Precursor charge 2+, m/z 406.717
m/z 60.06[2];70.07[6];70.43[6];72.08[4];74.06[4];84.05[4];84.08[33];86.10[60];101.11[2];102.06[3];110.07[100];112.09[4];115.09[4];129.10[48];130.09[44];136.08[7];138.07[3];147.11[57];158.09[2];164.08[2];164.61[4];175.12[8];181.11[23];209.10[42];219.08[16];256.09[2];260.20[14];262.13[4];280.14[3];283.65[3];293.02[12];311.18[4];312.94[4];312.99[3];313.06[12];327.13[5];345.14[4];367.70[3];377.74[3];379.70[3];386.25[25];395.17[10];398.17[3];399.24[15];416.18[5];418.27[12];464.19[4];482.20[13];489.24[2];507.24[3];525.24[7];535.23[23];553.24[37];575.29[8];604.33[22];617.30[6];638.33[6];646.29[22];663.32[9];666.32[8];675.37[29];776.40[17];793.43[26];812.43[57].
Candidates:
  HAADSALK | near certain
Molecular formula: C34H57N11O12 | Calculated mass: 811.4188 Da | Share of listed intensity explained: 71% | Bonds covered: 7 of 7 | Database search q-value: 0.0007 | Neutral mass: 811.419 Da
Assignments: 147.11 is y1 | 260.20 is y2 | 418.27 is y4 | 604.33 is y6 | 675.37 is y7 | 209.10 is b2 | 280.14 is b3 | 395.17 is b4 | 482.20 is b5 | 553.24 is b6 | 666.32 is b7 | 129.10 is y1-H2O | 130.09 is y1-NH3 | 262.13 is b3-H2O | 464.19 is b5-H2O | 535.23 is b6-H2O | 181.11 is a2 | 525.24 is a6 | 638.33 is a7 | 812.43 is parent | 345.14 is AADS internal | 84.08 is imm(K-NH3) | 86.10 is imm(L/I) | 101.11 is imm(K) | 110.07 is imm(H)

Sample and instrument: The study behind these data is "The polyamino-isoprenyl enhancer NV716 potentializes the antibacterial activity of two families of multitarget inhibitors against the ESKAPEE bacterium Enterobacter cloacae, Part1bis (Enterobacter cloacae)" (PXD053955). The material is from Enterobacter cloacae. Digestion was done with trypsin. Measured on Q Exactive Plus. Fragment peaks have been charge-reduced to 1+ wherever their charge could be determined.